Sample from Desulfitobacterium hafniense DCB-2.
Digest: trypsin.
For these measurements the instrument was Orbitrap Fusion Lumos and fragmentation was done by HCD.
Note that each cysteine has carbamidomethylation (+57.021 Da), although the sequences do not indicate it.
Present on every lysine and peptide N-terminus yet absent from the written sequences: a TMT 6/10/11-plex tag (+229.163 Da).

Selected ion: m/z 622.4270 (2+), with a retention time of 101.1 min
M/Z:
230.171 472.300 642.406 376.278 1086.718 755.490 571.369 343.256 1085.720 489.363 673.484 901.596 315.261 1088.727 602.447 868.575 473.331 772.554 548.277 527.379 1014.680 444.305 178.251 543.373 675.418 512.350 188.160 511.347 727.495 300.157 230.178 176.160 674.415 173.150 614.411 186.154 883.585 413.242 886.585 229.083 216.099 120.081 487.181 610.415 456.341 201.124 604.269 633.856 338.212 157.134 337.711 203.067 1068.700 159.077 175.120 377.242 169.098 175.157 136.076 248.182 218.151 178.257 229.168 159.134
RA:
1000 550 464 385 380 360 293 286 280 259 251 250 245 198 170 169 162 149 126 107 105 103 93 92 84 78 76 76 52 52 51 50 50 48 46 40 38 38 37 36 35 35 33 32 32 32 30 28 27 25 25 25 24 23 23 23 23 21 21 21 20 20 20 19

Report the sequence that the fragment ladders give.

With a charge of 2+, the precursor at m/z 622.4270 amounts to 1242.839 Da as a neutral molecule.

y fragments, read from the C-terminus, starting with one water and one proton (19.018):
y1 376.278: +357.260 = K(+229.16)
y2 489.363: +113.085 = L/I
y3 602.447: +113.084 = L/I
y4 673.484: +71.037 = A
y5 772.554: +99.070 = V
y6 901.596: +129.042 = E
Delta (MH+ - last y): 342.25 = L/I with the terminal +229.16

b series read N-terminus first; origin at a proton (1.007):
b1 343.256: +342.249 = L/I with the terminal +229.16
b2 472.300: +129.044 = E
b3 571.369: +99.069 = V
b4 642.406: +71.037 = A
b5 755.490: +113.084 = L/I
b6 868.575: +113.085 = L/I
End of the b ladder to MH+ - H2O: 357.26 = K(+229.16)

Match = IEVALLK, mass (calc.) = 1242.832 Da. These steps cannot tell L from I.

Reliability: almost certain
Marked peaks:
| m/z | ion |
|---|---|
| 230.17 | cleaved tag |
| 472.30 | b2 |
| 642.41 | b4 |
| 376.28 | y1 |
| 755.49 | b5 |
| 571.37 | b3 |
| 343.26 | b1 |
| 489.36 | y2 |
| 673.48 | y4 |
| 901.60 | y6 |
| 315.26 | a1 |
| 602.45 | y3 |
| 868.58 | b6 |
| 772.55 | y5 |
| 444.31 | a2 |
| 543.37 | a3 |
| 727.50 | a5 |
| 300.16 | internal-EVA |
| 614.41 | a4 |
| 883.59 | y6-H2O |
| 413.24 | internal-EVAL |